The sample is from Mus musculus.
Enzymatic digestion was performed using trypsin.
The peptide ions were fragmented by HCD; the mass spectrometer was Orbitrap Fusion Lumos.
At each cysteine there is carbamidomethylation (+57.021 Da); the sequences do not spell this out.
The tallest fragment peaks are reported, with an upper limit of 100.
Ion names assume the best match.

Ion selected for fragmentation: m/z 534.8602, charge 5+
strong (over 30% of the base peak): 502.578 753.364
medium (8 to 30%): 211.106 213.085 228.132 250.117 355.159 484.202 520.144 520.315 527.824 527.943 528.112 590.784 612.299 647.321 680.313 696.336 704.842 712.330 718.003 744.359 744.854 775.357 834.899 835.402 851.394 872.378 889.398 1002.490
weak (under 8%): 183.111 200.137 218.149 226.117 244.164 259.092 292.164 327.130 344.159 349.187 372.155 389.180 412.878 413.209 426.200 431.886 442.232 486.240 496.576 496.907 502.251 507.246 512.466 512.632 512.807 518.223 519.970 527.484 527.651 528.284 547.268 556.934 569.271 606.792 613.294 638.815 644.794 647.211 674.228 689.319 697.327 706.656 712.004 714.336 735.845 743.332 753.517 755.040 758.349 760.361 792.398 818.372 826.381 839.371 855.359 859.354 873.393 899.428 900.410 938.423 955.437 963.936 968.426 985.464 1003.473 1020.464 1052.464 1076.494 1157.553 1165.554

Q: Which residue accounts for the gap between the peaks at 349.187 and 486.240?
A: The residue matching the gap of 137.053 is histidine (H), residue mass 137.059.

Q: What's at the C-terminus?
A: K = lysine.

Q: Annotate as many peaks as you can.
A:
218.149	y2
349.187	y3
486.240	y4
714.336	y6
851.394	y7
426.200	y7++
547.268	y8++
590.784	y9++
647.321	y10++
431.886	y10+++
704.842	y11++
753.364	y12++
502.578	y12+++
834.899	y13++
556.934	y13+++
899.428	y14++
963.936	y15++
1076.494	y17++
718.003	y17+++
228.132	b2
1002.490	b8
1165.554	b9
689.319	b11++
818.372	b19+++
638.815	y10-NH3++
696.336	y11-NH3++
744.359	y12-H2O++
744.854	y12-NH3++
826.381	y13-NH3++
955.437	y15-NH3++
211.106	b2-NH3
985.464	b8-NH3
680.313	b11-H2O++
200.137	a2
213.085	internal PD
226.117	internal PQ
259.092	internal EE
292.164	internal YK
355.159	internal PQE
484.202	internal PQEE
792.398	internal PDLSK(+114.04)H
835.402	y13++ M+1

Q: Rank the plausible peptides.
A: LNYKPQEEYPDLSK(+114.04)HNNHMAK (99%)

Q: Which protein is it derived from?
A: Creatine kinase M-type (Ckm, P07310), residues 12 to 32.

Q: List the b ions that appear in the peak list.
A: b2, b8, b9, b11 and b19.

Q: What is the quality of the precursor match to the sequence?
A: Using the theoretical m/z of 534.8604, one obtains an error of -0.4 ppm.